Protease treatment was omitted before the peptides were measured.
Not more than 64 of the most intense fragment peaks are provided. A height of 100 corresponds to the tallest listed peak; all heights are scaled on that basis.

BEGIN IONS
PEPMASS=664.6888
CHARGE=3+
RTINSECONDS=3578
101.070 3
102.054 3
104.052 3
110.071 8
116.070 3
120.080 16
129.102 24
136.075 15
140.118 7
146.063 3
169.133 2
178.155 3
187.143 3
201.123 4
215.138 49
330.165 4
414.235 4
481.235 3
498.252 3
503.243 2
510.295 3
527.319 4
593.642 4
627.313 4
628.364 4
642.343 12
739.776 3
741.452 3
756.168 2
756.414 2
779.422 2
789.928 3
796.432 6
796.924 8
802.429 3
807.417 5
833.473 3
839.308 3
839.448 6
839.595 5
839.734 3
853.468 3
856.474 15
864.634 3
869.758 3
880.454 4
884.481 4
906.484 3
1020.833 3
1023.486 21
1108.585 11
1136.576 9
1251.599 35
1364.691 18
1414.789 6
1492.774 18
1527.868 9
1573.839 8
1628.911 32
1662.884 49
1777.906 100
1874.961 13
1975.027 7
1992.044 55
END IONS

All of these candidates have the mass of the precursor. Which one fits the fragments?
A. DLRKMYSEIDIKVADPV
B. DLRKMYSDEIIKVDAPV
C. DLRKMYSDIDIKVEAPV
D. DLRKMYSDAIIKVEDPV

Selected: A, DLRKMYSEIDIKVADPV.

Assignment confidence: 99%
Fragment assignments: y2 at 215.138, y3 at 330.165, y6 at 628.364, y7 at 741.452, y8 at 856.474, b6 at 807.417, b8 at 1023.486, b9 at 1136.576, b10 at 1251.599, b11 at 1364.691, b12 at 1492.774, b13++ at 796.432, b14 at 1662.884, b15 at 1777.906, b16 at 1874.961, y8-NH3 at 839.448, b8-H2O++ at 503.243, b13-H2O at 1573.839, b15-H2O++ at 880.454, a2 at 201.123, a6 at 779.422, a9 at 1108.585, p at 1992.044, int(KVAD) at 414.235, Imm-E at 102.054, Imm-M at 104.052, Imm-Y at 136.075